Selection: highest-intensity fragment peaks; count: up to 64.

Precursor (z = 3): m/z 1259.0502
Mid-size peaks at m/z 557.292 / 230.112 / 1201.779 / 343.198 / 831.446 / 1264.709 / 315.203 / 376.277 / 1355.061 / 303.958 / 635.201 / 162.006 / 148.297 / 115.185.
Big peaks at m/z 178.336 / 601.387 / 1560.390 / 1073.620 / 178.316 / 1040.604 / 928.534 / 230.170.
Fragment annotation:
* 376.28 = y1
* 1201.78 = y8
* 601.39 = y8^2+
* 1560.39 = y27^2+
* 230.11 = b3
* 343.20 = b4
* 557.29 = b6
* 315.20 = a4
* 230.17 = tag ion
Suggested sequence: TGAIVDVPVGEELLGRVVDALGNAIDGK(tmt)GPIGSK(tmt)
Estimated confidence: toss-up
Measured neutral mass: 3774.129 Da

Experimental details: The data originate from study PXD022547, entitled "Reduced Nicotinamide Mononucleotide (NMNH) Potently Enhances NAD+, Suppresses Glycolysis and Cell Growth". The sample analysed here came from Homo sapiens. The digesting enzyme was trypsin. Mass spectrometer Orbitrap Fusion Lumos, fragmentation HCD.